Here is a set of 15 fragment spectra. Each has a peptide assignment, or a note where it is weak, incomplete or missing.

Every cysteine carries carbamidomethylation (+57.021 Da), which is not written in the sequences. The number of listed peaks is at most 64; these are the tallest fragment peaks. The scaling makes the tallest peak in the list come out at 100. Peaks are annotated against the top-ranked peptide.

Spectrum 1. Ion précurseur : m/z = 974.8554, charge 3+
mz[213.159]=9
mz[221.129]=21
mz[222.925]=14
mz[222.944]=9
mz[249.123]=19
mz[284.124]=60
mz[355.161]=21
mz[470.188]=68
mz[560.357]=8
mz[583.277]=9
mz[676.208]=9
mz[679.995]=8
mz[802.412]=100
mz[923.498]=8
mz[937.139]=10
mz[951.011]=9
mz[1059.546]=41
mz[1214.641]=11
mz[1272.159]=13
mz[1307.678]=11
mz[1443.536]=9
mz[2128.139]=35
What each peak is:
213.16	b2
284.12	internal PAD
355.16	internal PADA
470.19	internal PADAD
802.41	y7
923.50	b18-H2O(2+)
951.01	y18(2+)
1059.55	y10
2128.14	y20
Rank 1: VLPADADINIDSIVEGLKGSIPQGMELK (confidence 0.60)

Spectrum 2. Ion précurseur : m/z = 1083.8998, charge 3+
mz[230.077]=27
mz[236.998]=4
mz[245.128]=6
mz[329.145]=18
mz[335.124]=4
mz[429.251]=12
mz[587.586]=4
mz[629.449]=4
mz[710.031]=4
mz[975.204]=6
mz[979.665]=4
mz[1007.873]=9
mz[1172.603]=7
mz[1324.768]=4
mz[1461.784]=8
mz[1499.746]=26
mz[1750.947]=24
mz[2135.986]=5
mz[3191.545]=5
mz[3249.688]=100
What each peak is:
230.08	b2
329.15	b3
429.25	y7(2+)
1499.75	b14
1750.95	y16
3249.69	parent
Rank 1: NDVPFVLAGSIRDDGPIPDVVTDVVEAQRR (confidence 0.60)

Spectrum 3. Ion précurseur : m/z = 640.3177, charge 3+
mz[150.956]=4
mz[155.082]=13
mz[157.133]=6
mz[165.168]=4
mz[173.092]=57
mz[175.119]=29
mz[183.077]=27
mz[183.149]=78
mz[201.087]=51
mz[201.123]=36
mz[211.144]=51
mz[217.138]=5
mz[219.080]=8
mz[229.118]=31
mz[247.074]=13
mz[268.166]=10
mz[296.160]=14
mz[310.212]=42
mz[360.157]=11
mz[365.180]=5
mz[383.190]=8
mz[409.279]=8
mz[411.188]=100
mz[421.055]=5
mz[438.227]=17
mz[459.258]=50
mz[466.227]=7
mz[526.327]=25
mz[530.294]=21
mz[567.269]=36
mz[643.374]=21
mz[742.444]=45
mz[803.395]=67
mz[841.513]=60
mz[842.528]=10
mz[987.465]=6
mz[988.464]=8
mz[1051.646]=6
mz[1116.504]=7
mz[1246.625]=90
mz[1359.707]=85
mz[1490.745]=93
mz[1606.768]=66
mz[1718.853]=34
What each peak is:
173.09	a2
175.12	y1
183.08	b2-H2O
201.09	b2
201.12	internal LD-CO
219.08	internal DM-CO
229.12	internal LD
247.07	internal DM
296.16	b3-H2O
360.16	internal LDM
411.19	b4-H2O
438.23	y7(2+)
567.27	y9(2+)
803.40	y13(2+)
987.47	y8-NH3
1116.50	y9-NH3
1246.63	y10
1359.71	y11
1490.75	y12
1718.85	y14
Rank 1: EALDMILEEGMENRIR (confidence 0.99)
Modifications: none; Precursor mass error: +1.3 ppm; Backbone bonds with an ion: 8 of 15; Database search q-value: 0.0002; From protein: Uncharacterized aminotransferase OR putativesoluble hydrogenase, small subunit (NVIE_011960, A0A060HFQ8)

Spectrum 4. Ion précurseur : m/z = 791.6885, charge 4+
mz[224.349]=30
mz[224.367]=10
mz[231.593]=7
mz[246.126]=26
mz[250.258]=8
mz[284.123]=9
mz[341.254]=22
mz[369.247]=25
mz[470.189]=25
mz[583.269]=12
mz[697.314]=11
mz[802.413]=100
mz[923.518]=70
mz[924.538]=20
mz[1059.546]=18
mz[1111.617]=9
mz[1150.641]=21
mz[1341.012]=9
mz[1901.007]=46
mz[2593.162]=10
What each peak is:
284.12	internal PAD
341.25	b3
470.19	internal PADAD
583.27	internal PADADI
802.41	y7
923.52	b9
1059.55	y10
1150.64	b11
1901.01	y18
Rank 1: IKVLPADADINIDSIVEGLKGSIPQGMELK (confidence 0.60)

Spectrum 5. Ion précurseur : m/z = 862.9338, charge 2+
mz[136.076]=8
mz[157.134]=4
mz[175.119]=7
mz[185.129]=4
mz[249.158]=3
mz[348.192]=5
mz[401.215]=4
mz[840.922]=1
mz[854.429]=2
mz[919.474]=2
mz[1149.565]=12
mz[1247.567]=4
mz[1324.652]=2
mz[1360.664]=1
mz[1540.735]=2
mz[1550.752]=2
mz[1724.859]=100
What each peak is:
136.08	imm Y
157.13	a2
175.12	y1
185.13	b2
348.19	b3
401.22	y3
919.47	y7
1149.57	y9
1247.57	y10-NH3
1324.65	b11
1540.74	y12
1550.75	b13
1724.86	parent
Rank 1: AIYIDTENTFRPER (confidence 0.90)
Modifications: none; Precursor mass error: +0.1 ppm; Backbone bonds with an ion: 6 of 13; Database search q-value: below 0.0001; From protein: DNA repair and recombination protein RadA (radA3, A0A060HNS0)

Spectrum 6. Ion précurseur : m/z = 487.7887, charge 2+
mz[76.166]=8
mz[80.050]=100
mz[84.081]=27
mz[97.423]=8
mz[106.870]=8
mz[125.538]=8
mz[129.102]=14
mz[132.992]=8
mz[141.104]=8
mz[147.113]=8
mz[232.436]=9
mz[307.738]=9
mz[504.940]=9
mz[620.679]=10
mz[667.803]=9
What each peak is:
84.08	imm K-NH3
129.10	y1-H2O
147.11	y1
Rank 1: KLMVINEK (confidence 0.60)

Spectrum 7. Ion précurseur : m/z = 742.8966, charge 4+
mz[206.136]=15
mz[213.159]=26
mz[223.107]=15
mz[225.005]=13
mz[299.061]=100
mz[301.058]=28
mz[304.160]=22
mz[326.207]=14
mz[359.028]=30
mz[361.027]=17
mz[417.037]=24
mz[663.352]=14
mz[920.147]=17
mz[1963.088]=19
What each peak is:
213.16	b2
304.16	y2
Rank 1: LVSFDEGHLSKLVVDAVLDVAEKAEER (confidence 0.60)

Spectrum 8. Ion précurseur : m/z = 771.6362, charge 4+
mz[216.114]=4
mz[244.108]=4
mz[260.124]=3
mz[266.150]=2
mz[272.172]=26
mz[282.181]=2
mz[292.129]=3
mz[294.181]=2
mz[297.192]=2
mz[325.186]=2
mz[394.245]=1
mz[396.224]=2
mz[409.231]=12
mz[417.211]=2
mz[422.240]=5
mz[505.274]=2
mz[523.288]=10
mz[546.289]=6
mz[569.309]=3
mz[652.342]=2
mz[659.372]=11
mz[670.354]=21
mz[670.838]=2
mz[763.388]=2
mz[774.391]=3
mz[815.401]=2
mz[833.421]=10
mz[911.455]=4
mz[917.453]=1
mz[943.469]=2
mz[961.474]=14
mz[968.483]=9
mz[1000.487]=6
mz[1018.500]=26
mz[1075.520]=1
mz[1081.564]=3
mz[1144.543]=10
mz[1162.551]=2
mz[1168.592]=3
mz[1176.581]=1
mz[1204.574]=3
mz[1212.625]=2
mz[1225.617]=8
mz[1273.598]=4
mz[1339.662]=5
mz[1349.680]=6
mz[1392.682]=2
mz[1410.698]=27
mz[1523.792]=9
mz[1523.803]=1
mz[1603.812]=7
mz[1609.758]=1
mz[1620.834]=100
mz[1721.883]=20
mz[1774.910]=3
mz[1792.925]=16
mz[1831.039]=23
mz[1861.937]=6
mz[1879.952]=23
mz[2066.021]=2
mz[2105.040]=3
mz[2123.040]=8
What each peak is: nothing assigned
Rank 1: no peptide assigned

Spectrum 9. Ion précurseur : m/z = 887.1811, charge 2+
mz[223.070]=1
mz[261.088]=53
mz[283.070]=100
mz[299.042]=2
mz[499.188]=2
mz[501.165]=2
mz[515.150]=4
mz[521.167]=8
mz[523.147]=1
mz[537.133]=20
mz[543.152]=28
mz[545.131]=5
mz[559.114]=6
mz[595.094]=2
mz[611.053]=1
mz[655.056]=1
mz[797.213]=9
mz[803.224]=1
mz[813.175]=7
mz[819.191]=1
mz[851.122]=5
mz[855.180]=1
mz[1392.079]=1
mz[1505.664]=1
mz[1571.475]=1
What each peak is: nothing assigned
Rank 1: unassigned

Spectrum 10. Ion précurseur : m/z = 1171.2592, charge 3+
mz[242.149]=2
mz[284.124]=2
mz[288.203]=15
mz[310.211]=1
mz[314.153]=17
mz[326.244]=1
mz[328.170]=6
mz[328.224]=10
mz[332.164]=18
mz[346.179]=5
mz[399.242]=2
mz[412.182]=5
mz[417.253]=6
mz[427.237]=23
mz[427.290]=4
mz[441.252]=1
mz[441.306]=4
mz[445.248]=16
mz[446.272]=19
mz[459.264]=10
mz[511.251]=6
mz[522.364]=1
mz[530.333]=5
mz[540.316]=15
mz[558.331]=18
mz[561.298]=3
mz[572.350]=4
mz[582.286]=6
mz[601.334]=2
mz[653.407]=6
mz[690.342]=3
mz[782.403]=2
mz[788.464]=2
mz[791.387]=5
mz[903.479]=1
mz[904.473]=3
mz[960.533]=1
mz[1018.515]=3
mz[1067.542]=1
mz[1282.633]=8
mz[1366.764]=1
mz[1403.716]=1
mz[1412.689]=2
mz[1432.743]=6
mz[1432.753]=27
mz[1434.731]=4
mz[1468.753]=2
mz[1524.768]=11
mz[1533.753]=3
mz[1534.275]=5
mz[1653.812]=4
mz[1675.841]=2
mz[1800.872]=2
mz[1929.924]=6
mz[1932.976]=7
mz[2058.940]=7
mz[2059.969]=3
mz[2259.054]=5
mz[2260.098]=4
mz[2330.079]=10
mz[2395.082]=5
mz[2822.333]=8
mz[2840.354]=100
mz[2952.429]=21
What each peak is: nothing assigned
Rank 1: unknown

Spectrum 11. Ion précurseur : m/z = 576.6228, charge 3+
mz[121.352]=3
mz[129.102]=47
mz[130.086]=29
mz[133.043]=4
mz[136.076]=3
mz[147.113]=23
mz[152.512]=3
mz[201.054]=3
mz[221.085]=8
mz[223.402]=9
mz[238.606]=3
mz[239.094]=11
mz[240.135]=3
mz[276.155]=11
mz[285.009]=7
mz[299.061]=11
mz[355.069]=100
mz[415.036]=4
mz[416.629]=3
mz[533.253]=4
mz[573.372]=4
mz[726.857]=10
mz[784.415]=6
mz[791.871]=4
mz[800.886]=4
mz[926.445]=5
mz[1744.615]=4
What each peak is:
129.10	y1-H2O
130.09	y1-NH3
133.04	a1
147.11	y1
276.16	y2
726.86	b12(2+)
784.42	y13(2+)
Rank 1: CGSIFRADRFIEEK (confidence 0.60)

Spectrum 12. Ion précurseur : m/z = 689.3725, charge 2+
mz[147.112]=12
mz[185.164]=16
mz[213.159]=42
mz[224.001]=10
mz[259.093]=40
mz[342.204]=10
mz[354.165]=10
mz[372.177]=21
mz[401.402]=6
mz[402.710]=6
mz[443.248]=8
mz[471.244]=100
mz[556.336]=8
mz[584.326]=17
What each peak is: nothing assigned
Rank 1: none found

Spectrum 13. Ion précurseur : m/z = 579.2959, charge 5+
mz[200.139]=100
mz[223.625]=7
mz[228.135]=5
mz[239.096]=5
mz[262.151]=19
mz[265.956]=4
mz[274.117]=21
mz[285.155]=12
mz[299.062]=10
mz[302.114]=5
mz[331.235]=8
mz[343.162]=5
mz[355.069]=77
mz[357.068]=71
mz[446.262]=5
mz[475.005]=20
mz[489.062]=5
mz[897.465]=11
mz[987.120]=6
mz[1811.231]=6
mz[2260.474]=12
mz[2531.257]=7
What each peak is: nothing assigned
Rank 1: unidentified

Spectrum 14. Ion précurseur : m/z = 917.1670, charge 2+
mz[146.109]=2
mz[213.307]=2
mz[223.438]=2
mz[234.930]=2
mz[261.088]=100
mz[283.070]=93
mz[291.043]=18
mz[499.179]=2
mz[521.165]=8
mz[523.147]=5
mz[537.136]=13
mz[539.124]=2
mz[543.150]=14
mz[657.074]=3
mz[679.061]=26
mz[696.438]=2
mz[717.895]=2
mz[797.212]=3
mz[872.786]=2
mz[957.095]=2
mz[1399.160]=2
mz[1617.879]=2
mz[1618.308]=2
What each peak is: nothing assigned
Rank 1: unassigned

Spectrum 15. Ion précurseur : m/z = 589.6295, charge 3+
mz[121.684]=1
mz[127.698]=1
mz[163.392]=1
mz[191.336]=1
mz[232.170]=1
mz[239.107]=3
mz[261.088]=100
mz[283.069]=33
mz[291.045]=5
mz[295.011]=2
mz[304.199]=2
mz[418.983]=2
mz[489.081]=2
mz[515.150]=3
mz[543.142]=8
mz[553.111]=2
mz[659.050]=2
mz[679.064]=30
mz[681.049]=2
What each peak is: nothing assigned
Rank 1: no confident match

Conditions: Derived from Nitrososphaera viennensis EN76. Protein cleavage by trypsin. The measurements were made on Q Exactive Plus. Where isotope peaks gave a fragment's charge, it was converted to its singly charged m/z.